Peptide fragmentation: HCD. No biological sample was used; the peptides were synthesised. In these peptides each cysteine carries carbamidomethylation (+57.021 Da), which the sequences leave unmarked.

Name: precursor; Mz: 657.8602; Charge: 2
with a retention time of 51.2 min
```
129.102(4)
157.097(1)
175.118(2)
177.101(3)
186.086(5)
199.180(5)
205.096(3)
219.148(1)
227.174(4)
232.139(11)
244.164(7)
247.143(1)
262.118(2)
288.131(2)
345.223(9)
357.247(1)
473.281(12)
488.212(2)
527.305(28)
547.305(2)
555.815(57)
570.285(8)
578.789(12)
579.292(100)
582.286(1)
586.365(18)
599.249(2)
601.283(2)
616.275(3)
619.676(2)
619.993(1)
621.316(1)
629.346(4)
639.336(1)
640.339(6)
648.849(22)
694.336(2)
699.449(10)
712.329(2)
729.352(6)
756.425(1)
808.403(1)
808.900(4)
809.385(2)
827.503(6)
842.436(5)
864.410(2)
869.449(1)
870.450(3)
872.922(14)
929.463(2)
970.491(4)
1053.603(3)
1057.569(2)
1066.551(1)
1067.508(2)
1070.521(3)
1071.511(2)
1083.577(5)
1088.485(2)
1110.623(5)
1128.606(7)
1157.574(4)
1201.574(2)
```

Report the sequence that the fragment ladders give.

With a charge of 2+, the precursor at m/z 657.8602 amounts to 1313.706 Da as a neutral molecule.

Stepping through the y ions from the C-terminus, beginning from water plus a proton (19.018):
y1 175.118: +156.100 = R
y2 232.139: +57.021 = G
y3 345.223: +113.084 = L/I
y4 473.281: +128.058 = Q
y5 586.365: +113.084 = L/I
y6 699.449: +113.084 = L/I
y7 827.503: +128.054 = Q
y9 1053.603: +226.100 = perhaps E + P (order unknown)
y10 1110.623: +57.020 = G
Gap between the last y ion and the whole peptide (MH+): 204.09 = perhaps F + G (order unknown)

The b-ion series, read from the N-terminus, with a start of 1.007 (one proton):
b2 205.096: +204.089 = perhaps F + G (order unknown)
b3 262.118: +57.022 = G
b5 488.212: +226.094 = perhaps E + P (order unknown)
b6 616.275: +128.063 = Q
b7 729.352: +113.077 = L/I
b8 842.436: +113.084 = L/I
b9 970.491: +128.055 = Q
b10 1083.577: +113.086 = L/I
Interval from the last b ion to the full peptide (MH+ less H2O): 213.13 = perhaps G + R, or N + V (order unknown)

What the steps support is <gap 204.089>G<gap 226.094>QLLQLGR; they leave the rest open. I and L are not distinguished.

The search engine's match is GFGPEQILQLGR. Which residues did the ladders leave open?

Gap 204.089 -> GF (204.090)
Gap 226.094 -> PE (226.095)
The whole peptide comes to 1313.709 Da, against 1313.706 measured.

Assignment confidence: 0.99
What each peak is:
175.118: y1
232.139: y2
345.223: y3
473.281: y4
586.365: y5
699.449: y6
827.503: y7
1053.603: y9
527.305: y9++
1110.623: y10
555.815: y10++
629.346: y11++
205.096: b2
262.118: b3
488.212: b5
616.275: b6
729.352: b7
842.436: b8
970.491: b9
1083.577: b10
547.305: y10-NH3++
599.249: b6-NH3
712.329: b7-NH3
1066.551: b10-NH3
177.101: a2
648.849: parent-H2O++
199.180: int. IL-CO
227.174: int. IL